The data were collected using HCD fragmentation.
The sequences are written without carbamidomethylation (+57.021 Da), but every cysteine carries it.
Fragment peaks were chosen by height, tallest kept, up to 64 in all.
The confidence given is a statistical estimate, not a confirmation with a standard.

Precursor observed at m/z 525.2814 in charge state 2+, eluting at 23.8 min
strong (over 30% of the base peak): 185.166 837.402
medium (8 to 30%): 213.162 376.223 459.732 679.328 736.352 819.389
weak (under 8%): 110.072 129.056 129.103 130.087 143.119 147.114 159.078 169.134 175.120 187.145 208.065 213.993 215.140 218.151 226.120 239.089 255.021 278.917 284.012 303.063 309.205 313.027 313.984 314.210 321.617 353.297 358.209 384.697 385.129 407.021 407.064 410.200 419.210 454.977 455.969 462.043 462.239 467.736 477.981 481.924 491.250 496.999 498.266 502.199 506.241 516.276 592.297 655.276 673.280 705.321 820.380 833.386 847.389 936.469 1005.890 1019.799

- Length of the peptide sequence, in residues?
  11 residues long.

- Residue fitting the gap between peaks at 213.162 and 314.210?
  That is a gap of 101.048, so it matches threonine (T) (residue mass 101.048).

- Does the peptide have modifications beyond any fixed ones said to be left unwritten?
  No, none to report.

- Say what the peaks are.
  129.103: y1-18, 130.087: y1-17, 147.114: y1, 159.078: int. TG, 185.166: a2, 213.162: b2, 218.151: y2, 314.210: b3, 358.209: y4-18, 376.223: y4, 410.200: y9-18^2, 459.732: y10-18^2, 491.250: y5, 516.276: prec-18^2, 592.297: y6, 679.328: y7, 736.352: y8, 819.389: y9-18, 820.380: y9-17, 837.402: y9, 936.469: y10

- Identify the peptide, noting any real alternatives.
  LVTGSTDGTAK
Estimated probability: 0.99

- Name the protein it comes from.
  WD repeat-containing protein 86 (WDR86, Q86TI4), residues 166 to 176.

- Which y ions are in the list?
  y1, y2, y4, y5, y6, y7, y8, y9 and y10.